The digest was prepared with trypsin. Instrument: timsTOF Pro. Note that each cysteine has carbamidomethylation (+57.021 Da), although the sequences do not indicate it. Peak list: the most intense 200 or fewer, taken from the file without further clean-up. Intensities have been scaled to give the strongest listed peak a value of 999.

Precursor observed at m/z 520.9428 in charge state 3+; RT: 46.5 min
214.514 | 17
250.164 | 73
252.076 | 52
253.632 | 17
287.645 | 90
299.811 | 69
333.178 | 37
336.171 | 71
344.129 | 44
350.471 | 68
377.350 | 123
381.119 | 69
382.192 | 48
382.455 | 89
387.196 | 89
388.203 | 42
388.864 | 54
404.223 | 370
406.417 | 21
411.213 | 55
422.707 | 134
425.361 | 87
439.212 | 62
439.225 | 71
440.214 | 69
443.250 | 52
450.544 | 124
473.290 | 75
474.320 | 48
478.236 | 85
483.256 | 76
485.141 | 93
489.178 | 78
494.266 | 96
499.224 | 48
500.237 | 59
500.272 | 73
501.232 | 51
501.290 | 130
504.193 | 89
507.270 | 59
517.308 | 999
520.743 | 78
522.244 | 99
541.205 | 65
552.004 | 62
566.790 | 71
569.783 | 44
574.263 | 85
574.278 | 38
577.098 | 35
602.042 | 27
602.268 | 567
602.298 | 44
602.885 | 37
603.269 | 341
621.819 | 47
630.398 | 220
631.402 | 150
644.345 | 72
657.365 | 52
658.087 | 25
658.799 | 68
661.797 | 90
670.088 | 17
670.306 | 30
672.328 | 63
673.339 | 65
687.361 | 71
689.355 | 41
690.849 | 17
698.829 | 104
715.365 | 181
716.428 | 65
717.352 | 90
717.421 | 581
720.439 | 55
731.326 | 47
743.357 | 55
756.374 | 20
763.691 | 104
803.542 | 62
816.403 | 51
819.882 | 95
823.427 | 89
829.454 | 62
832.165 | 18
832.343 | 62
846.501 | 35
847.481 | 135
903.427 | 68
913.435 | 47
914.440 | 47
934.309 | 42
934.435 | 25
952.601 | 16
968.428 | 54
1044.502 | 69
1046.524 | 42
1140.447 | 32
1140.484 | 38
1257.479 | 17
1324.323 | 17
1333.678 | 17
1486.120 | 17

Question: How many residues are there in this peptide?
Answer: Its length is 13 residues.

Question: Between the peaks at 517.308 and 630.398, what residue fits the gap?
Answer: Peak-to-peak difference 113.090; matches leucine or isoleucine (L/I), residue mass 113.084.

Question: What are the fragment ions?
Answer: y3 (404.223), y4 (517.308), y5 (630.398), y6 (717.421), b3 (382.192), b4 (439.212), b5 (602.268), b6 (715.365), b7 2+ (422.707), b9 (1044.502), y3-NH3 (387.196), y4-NH3 (500.272), y7-NH3 (829.454), b8-H2O (913.435), a5 (574.278), a6 (687.361), internal IESL (443.250), y3-NH3 M+1 (388.203), b5 M+1 (603.269), y5 M+1 (631.402), b8-H2O M+1 (914.440)

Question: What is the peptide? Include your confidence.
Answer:
1) MHLGYIESLLQTR, 0.99

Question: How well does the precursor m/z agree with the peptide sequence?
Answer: -4.1 ppm, based on a calculated m/z of 520.9449.

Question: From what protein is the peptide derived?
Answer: FtsZ-localized protein A (fzlA, A0A0H3CDY2), residues 145 to 157.

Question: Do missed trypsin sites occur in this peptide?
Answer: None were missed.

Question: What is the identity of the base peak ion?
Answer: m/z 517.308 is y4: the last 4 residues (LQTR), charge 1+.